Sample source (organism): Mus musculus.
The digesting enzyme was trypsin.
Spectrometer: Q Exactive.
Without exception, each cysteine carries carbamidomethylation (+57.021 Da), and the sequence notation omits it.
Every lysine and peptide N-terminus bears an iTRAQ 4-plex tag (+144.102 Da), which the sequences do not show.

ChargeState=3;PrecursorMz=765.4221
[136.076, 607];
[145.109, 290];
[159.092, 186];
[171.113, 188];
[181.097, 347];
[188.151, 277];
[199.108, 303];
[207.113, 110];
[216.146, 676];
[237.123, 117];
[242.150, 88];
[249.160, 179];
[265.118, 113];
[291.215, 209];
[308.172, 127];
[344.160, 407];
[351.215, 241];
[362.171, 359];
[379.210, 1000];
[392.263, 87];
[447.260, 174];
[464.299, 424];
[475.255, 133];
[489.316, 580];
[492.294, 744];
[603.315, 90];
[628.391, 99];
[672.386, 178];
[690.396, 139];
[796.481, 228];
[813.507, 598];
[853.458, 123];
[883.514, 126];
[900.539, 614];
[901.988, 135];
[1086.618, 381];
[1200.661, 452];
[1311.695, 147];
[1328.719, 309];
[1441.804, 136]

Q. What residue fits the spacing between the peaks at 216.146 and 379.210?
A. The residue mass of tyrosine (Y) is 163.063, which matches the gap of 163.064.

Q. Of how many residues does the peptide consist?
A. Length: 17 residues.

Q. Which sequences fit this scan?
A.
#1 AYLPTYLQNWSPARPTK: 99%

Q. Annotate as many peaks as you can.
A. 136.076 = immonium Y, 145.109 = tag ion, 159.092 = immonium W, 171.113 = internal-PT-CO, 181.097 = internal-PT-H2O, 188.151 = a1, 199.108 = internal-PT, 216.146 = b1, 237.123 = internal-TY-CO, 242.150 = internal-LQ, 265.118 = internal-TY, 291.215 = y1, 344.160 = internal-PTY-H2O, 351.215 = a2, 362.171 = internal-PTY, 379.210 = b2, 392.263 = y2, 464.299 = a3, 475.255 = internal-YLPT, 489.316 = y3, 492.294 = b3, 603.315 = internal-PTYLQ, 628.391 = y4-NH3, 672.386 = b5-H2O, 690.396 = b5, 796.481 = y6-NH3, 813.507 = y6, 853.458 = b6, 883.514 = y7-NH3, 900.539 = y7, 901.988 = y14++, 1086.618 = y8, 1200.661 = y9, 1311.695 = y10-NH3, 1328.719 = y10, 1441.804 = y11

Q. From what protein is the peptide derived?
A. Protein Flattop (Cfap126, Q6P8X9), residues 13 to 29.

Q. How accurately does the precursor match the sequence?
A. The theoretical m/z is 765.4227, which gives an error of -0.8 ppm.

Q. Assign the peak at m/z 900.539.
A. Ion: y7. m/z: 900.539. Corresponds to the last 7 residues (SPARPTK), charge 1+.

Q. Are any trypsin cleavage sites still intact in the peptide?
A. It has none.